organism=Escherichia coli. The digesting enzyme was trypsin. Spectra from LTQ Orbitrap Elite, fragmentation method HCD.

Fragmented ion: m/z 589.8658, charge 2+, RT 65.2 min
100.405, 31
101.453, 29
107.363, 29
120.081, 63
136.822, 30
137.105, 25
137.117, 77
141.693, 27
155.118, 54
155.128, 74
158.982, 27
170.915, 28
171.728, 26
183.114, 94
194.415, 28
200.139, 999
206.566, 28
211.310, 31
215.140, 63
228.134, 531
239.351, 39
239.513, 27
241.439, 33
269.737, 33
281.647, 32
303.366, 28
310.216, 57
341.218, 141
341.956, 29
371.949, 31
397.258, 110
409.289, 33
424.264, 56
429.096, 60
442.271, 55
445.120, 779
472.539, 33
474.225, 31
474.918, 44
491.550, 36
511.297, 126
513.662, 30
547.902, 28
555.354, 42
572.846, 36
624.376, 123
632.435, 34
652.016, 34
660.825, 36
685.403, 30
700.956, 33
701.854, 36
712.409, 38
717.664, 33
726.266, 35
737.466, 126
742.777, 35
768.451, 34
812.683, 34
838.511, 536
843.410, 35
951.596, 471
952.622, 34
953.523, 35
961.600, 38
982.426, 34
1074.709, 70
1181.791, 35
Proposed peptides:
1) NLLTLLNLEK(+8), 0.99
Chemical formula: C47[13C]6H95N11[15N]2O16; Calculated monoisotopic mass: 1177.7162 Da; Error: +0.7 ppm; Backbone bonds with an ion: 7 of 9; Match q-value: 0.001; Protein's organism: Escherichia coli; Observed mass: 1177.717 Da; Residues whose order the peaks leave open: N1-L2, L8-E9
Peak identities: y1-H2O = 137.12, y1 = 155.13, a2 = 200.14, int LT = 215.14, b2 = 228.13, b3 = 341.22, y3 = 397.26, b4-H2O = 424.26, b4 = 442.27, y4 = 511.30, b5 = 555.35, y5 = 624.38, y6 = 737.47, y7 = 838.51, y8 = 951.60